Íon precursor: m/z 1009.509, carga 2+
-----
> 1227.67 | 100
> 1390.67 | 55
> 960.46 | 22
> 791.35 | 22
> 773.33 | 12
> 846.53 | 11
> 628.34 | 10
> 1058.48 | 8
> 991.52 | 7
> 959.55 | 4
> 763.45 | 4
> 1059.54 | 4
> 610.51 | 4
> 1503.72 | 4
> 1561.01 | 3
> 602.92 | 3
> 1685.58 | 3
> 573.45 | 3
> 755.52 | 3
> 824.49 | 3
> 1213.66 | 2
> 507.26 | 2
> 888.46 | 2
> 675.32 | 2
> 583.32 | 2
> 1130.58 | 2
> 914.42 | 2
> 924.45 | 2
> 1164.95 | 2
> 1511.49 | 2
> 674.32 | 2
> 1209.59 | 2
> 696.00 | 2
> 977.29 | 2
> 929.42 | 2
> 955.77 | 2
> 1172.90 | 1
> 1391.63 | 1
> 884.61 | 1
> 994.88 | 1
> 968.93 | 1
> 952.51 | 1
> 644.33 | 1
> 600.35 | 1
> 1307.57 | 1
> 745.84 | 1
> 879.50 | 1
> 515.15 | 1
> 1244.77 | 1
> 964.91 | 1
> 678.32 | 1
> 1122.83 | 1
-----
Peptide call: AVAESGIYPAVNPLEC(+71.04)ASR
ID confidence: 0.70
Not ruled out: none of these (0.30)
Annotated peaks:
-----
> 1227.67 | 100 [y11]
> 1390.67 | 55 [y12]
> 960.46 | 22 [y8]
> 791.35 | 22 [b8]
> 773.33 | 12 [b8-18]
> 846.53 | 11 [y7]
> 628.34 | 10 [b7]
> 1058.48 | 8 [b11]
> 991.52 | 7 [n/a]
> 959.55 | 4 [b10]
> 763.45 | 4 [a8]
> 1059.54 | 4 [n/a]
> 610.51 | 4 [b7-18]
> 1503.72 | 4 [y13]
> 1561.01 | 3 [n/a]
> 602.92 | 3 [n/a]
> 1685.58 | 3 [n/a]
> 573.45 | 3 [n/a]
> 755.52 | 3 [n/a]
> 824.49 | 3 [y15^2]
> 1213.66 | 2 [n/a]
> 507.26 | 2 [y4]
> 888.46 | 2 [b9]
> 675.32 | 2 [n/a]
> 583.32 | 2 [n/a]
> 1130.58 | 2 [n/a]
> 914.42 | 2 [n/a]
> 924.45 | 2 [n/a]
> 1164.95 | 2 [n/a]
> 1511.49 | 2 [n/a]
> 674.32 | 2 [n/a]
> 1209.59 | 2 [n/a]
> 696.00 | 2 [n/a]
> 977.29 | 2 [n/a]
> 929.42 | 2 [n/a]
> 955.77 | 2 [n/a]
> 1172.90 | 1 [n/a]
> 1391.63 | 1 [y12+i]
> 884.61 | 1 [n/a]
> 994.88 | 1 [n/a]
> 968.93 | 1 [n/a]
> 952.51 | 1 [n/a]
> 644.33 | 1 [n/a]
> 600.35 | 1 [n/a]
> 1307.57 | 1 [n/a]
> 745.84 | 1 [n/a]
> 879.50 | 1 [n/a]
> 515.15 | 1 [n/a]
> 1244.77 | 1 [n/a]
> 964.91 | 1 [n/a]
> 678.32 | 1 [n/a]
> 1122.83 | 1 [n/a]
-----

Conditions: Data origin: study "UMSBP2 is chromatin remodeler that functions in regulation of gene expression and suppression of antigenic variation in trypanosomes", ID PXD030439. Organism(s): Trypanosoma brucei. Digested with trypsin. Measured on LTQ Orbitrap (CID). Low-resolution MS/MS; allow 0.5 m/z on fragment masses.